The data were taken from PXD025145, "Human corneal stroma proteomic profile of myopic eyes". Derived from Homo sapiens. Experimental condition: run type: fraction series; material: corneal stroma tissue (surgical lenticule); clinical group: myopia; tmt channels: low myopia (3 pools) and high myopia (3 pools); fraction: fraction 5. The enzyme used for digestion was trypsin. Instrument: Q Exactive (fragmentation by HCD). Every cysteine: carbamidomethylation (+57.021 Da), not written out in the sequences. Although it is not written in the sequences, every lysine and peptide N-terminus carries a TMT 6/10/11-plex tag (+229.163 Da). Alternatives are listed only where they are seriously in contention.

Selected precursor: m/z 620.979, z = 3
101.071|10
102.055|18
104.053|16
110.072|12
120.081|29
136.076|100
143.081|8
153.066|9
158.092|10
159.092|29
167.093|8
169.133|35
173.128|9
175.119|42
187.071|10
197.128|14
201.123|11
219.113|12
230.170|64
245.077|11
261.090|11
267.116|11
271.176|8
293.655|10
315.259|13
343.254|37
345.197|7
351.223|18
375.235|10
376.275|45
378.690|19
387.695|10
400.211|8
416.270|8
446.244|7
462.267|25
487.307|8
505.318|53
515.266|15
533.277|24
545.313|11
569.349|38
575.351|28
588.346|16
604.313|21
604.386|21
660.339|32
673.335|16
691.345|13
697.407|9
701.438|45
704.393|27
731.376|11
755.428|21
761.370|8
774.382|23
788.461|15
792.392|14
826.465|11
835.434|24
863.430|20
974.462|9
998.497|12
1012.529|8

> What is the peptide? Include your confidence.
1) DTSASTAYMELSSLR - very strong

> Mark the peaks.
immonium E 102.055
immonium M 104.053
immonium Y 136.076
y1-NH3 158.092
y1 175.119
intact tag 230.170
y2-NH3 271.176
b1 345.197
y3 375.235
b2 446.244
y4 462.267
b3-H2O 515.266
b3 533.277
y5 575.351
b4 604.313
b5-H2O 673.335
b5 691.345
y6 704.393
b6-H2O 774.382
b6 792.392
y7 835.434
b7 863.430
y8 998.497
Probably mixed in: SVEDAQDVSLALTQR/3 at m/z 621.00, with b2 416.270, b3 545.313, y5 588.346, b4 660.339, b5 731.376, y7 788.461, b7 974.462